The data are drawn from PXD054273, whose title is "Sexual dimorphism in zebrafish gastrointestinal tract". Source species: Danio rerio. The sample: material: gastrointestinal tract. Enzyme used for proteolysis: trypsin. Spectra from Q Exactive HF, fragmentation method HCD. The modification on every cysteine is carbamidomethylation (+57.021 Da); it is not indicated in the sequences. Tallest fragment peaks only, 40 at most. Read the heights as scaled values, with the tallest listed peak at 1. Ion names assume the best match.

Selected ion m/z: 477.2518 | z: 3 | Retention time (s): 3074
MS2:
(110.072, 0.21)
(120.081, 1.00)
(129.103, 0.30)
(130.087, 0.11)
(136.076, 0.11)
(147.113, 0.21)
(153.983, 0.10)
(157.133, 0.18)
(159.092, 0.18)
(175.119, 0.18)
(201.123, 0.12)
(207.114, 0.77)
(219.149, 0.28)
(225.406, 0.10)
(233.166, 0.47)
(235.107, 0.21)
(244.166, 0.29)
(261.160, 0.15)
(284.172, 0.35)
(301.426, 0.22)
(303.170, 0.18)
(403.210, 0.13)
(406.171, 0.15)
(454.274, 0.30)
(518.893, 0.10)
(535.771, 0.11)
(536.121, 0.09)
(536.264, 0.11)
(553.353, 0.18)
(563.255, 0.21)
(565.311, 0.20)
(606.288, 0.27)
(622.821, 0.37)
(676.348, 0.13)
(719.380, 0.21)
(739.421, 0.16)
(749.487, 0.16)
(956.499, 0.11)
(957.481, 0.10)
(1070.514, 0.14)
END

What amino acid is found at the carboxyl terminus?
The residue is lysine (K).

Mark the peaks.
110.072 = imm. H, 120.081 = imm. F, 129.103 = y1-H2O+, 130.087 = y1-NH3+, 147.113 = y1+, 159.092 = imm. W, 233.166 = a2+, 261.160 = b2+, 284.172 = y2+, 454.274 = y4+, 535.771 = y9++, 553.353 = y5+, 739.421 = y6+, 1070.514 = y9+

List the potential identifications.
IFVNGCWVGIHK
Chance of being right: 0.99

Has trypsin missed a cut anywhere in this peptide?
Missed cleavages: none.

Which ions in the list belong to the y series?
y1, y2, y4, y5, y6 and y9.

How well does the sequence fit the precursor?
Theory gives m/z 477.2518; the error is then 0.0 ppm.

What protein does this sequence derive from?
DNA-directed RNA polymerase subunit beta (polr2b, A0A8M1N6S0), residues 567 to 578.